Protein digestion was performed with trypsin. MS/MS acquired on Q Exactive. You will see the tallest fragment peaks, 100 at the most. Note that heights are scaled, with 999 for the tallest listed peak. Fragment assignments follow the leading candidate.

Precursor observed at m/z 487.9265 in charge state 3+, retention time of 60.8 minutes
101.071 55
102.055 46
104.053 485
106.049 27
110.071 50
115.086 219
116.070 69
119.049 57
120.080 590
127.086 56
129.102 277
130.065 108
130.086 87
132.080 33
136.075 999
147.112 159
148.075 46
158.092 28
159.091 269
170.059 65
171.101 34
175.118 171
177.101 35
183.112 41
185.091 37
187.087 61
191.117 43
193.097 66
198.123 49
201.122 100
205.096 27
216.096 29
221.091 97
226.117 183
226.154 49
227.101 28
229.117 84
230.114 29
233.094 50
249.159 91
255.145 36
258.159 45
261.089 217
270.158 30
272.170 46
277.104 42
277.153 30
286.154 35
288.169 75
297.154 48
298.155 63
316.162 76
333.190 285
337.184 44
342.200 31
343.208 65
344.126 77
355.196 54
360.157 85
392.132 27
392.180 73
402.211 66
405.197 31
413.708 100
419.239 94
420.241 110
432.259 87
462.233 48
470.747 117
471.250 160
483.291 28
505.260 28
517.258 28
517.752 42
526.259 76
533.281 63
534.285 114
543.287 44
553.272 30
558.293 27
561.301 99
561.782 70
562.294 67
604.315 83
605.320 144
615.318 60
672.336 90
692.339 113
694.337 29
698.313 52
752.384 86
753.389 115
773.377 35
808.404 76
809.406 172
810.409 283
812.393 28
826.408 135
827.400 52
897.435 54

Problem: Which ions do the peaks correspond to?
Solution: 101.07 (imm(Q)), 136.08 (imm(Y)), 158.09 (y1-17), 175.12 (y1), 216.10 (internal TGG), 230.11 (internal ATG), 249.16 (a2), 255.15 (y2-17), 272.17 (y2), 277.15 (b2), 297.15 (internal QAP), 342.20 (internal LDL), 343.21 (y3), 392.18 (b3), 413.71 (y9-18^2), 470.75 (y10-17^2), 505.26 (b4), 558.29 (y5), 615.32 (y6), 672.34 (y7), 773.38 (y8), 826.41 (y9-18), 827.40 (y9-17)

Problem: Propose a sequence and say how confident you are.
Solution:
#1 YLDLLATGGSQAPR: high
Another precursor seems to contribute: KPEKPMDPQAMMEVWK, 4+, precursor 486.99. Ions: 147.11 (y1), 226.15 (b2), 333.19 (y2), 355.20 (b3), 432.26 (y3), 483.29 (b4), 561.30 (y4), 692.34 (y5)